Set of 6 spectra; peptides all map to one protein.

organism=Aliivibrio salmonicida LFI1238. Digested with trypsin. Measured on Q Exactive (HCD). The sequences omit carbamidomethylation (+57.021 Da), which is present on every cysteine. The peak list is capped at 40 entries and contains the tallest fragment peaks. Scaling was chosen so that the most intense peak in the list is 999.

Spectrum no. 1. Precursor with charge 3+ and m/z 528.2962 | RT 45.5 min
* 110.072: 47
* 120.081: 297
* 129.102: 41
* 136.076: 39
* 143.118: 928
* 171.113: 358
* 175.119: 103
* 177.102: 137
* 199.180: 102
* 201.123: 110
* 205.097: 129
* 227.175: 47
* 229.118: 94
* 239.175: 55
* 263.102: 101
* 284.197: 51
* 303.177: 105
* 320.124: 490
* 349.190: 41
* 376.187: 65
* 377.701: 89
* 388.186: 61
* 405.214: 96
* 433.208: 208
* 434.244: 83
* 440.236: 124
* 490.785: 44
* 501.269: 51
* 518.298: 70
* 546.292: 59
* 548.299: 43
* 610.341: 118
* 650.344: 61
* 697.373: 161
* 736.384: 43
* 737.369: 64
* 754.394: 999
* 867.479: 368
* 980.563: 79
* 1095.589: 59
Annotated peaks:
110.072: Imm-H
120.081: Imm-F
143.118: a2
171.113: b2
175.119: y1
177.102: GF-CO internal
199.180: IL-CO internal
201.123: DL-CO internal
205.097: GF internal
227.175: IL internal
229.118: DL internal
263.102: FD internal
284.197: b3
303.177: y2
320.124: GFD internal
349.190: y6++
376.187: FDL internal
377.701: y7++
433.208: LGFD internal
434.244: y8++
440.236: y3
490.785: y9++
548.299: y10++
610.341: y5
650.344: y12++
697.373: y6
736.384: y7-H2O
737.369: y7-NH3
754.394: y7
867.479: y8
980.563: y9
1095.589: y10
Peptide: GILGFDLIGSGLHQR
Match probability: 0.99

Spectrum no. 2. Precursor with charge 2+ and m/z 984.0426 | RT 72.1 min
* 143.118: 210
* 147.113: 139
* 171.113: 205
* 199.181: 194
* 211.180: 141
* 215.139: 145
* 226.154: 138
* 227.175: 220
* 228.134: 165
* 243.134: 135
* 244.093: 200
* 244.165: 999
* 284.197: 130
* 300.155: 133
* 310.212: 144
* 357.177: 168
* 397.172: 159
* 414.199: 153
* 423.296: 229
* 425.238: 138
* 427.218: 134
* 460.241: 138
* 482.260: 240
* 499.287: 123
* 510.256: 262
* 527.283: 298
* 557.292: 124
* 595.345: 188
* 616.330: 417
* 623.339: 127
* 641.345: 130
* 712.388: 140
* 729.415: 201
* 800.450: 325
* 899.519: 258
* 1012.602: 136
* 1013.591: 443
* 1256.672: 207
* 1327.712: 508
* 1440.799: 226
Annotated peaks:
143.118: a2
147.113: y1
171.113: b2
199.181: LL-CO internal
215.139: LE-CO internal
226.154: y2-H2O
227.175: LL internal
228.134: NL internal
243.134: LE internal
244.093: EN internal
244.165: y2
284.197: LVA internal
300.155: b3
357.177: LEN internal
397.172: b4-NH3
414.199: b4
460.241: y4
499.287: a5
510.256: b5-NH3
527.283: b5
616.330: y6
623.339: b6-NH3
712.388: y7-NH3
729.415: y7
800.450: y8
899.519: y9
1012.602: y10
1256.672: y12
1327.712: y13
1440.799: y14
Peptide: GLENLLADELVALGVTDPK
Match probability: 0.99

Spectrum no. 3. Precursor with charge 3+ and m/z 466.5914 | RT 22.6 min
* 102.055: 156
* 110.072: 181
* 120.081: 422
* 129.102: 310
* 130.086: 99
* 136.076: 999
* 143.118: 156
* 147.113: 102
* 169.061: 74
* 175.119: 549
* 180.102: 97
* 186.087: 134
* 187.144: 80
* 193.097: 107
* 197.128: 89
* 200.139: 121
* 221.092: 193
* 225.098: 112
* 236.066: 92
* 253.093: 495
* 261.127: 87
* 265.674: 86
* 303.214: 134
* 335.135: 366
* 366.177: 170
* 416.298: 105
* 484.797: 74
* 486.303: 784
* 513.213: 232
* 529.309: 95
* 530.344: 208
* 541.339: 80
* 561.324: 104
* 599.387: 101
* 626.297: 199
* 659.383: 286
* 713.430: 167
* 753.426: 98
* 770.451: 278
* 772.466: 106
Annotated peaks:
102.055: Imm-E
110.072: Imm-H
175.119: y1
200.139: y3-NH3++
225.098: a2
253.093: b2
265.674: y4++
303.214: y2
366.177: b3
416.298: y3
513.213: b4
530.344: y4
626.297: b5
659.383: y5
772.466: y6
Peptide: DHIM(+15.99)LLENLKR
Match probability: 0.99

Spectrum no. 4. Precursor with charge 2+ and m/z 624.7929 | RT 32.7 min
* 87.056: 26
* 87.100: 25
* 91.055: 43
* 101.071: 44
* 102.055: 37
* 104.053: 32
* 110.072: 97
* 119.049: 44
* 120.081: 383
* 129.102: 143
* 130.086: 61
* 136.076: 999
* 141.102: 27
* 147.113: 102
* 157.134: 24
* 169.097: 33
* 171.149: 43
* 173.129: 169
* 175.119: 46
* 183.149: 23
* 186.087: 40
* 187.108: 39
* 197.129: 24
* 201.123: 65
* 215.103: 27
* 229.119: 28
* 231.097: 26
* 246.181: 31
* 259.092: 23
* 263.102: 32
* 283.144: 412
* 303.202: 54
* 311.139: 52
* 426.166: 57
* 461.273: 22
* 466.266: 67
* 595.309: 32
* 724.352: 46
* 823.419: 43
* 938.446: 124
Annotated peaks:
102.055: Imm-E
120.081: Imm-F
129.102: y1-H2O
130.086: y1-NH3
136.076: Imm-Y
147.113: y1
187.108: DV-CO internal
201.123: VE-CO internal
215.103: DV internal
229.119: VE internal
231.097: EE-CO internal
246.181: y2
259.092: EE internal
263.102: FD internal
283.144: a2
303.202: y3
311.139: b2
426.166: b3
466.266: y4
595.309: y5
724.352: y6
823.419: y7
938.446: y8
Peptide: YFDVEEYGVK
Match probability: 0.99

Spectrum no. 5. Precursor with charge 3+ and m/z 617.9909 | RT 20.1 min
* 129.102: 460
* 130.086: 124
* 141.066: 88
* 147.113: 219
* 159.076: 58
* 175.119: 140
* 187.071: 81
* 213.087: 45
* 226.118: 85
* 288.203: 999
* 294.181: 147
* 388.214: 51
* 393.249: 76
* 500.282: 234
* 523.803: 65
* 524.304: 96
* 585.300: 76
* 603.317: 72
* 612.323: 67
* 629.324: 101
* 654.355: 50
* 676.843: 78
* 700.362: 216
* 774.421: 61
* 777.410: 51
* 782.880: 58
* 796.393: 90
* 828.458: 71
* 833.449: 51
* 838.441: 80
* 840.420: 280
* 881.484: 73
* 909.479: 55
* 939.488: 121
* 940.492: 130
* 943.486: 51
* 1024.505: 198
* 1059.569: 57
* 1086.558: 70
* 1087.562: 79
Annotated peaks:
159.076: a2
175.119: y1
187.071: b2
213.087: PD internal
288.203: y2
500.282: y4
585.300: b5
603.317: b11-H2O++
612.323: b11++
629.324: y5
676.843: b12++
700.362: y6
782.880: b14++
796.393: b7
828.458: y7
833.449: y14++
881.484: a8
909.479: b8
943.486: y8
1024.505: b9
Peptide: ADLERPNIDKAEPDLR
Match probability: 0.99

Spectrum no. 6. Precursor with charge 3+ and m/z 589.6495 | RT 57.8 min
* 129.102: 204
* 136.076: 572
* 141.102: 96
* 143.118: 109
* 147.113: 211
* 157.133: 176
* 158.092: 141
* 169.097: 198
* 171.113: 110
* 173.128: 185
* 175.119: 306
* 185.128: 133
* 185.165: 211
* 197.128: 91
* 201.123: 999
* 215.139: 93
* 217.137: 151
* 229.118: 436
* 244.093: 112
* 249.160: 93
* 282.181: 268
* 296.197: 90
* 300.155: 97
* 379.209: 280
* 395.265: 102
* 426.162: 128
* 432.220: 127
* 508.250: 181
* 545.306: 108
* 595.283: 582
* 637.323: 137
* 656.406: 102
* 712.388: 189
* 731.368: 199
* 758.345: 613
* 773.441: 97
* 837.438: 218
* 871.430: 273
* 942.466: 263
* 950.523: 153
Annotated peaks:
136.076: Imm-Y
141.102: PA-CO internal
157.133: AL-CO internal
158.092: y1-NH3
169.097: PA internal
173.128: a2
175.119: y1
185.128: AL internal
201.123: b2
282.181: PAL internal
379.209: y3
395.265: PALI internal
508.250: y4
595.283: y5
712.388: b7
758.345: y6
871.430: y7
942.466: y8
Peptide: LSTEPALIALYSEFGR
Match probability: 0.99

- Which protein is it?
  Ribosomal RNA large subunit methyltransferase K/L (rlmL, B6ELD3).

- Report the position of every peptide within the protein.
  GLENLLADELVALGVTDPK (11-29), ADLERPNIDKAEPDLR (123-138), GILGFDLIGSGLHQR (148-162), LSTEPALIALYSEFGR (315-330), YFDVEEYGVK (501-510), DHIMLLENLKR (635-645).

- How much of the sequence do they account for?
  87 of 705 residues, which is 12%.